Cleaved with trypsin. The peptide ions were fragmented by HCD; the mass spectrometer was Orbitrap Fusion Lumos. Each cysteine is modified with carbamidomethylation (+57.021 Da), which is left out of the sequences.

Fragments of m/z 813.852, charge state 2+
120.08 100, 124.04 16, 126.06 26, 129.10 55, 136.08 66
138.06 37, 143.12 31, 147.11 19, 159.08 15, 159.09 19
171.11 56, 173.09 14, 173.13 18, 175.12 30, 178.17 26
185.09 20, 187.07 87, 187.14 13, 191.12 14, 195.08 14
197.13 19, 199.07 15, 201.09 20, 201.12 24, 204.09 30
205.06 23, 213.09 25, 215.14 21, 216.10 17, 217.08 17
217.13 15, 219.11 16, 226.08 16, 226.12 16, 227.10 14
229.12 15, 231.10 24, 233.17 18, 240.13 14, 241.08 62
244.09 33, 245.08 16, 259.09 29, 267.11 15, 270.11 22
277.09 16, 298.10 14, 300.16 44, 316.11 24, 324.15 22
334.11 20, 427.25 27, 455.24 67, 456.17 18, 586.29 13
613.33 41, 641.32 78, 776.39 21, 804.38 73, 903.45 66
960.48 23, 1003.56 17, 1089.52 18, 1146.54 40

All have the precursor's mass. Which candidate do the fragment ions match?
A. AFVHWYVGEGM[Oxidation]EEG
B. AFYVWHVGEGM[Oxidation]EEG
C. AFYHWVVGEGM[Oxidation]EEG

Candidate A. Count the b and y ions that match: 8 for A, 6 for B and 6 for C.

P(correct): 0.99
Peak annotations: 219.11: b2 +AF | 455.24: b4 +VH | 641.32: b5 +W | 804.38: b6 +Y | 903.45: b7 +V | 960.48: b8 +G | 1089.52: b9 +E | 1146.54: b10 +G | 187.07: y2-H2O | 316.11: y3-H2O | 191.12: a2 | 427.25: a4 | 613.33: a5 | 776.39: a6 | 226.08: int. GEG-H2O | 244.09: int. GEG | 334.11: int. EGM[Oxidation] | 120.08: imm(F) | 136.08: imm(Y) | 159.09: imm(W)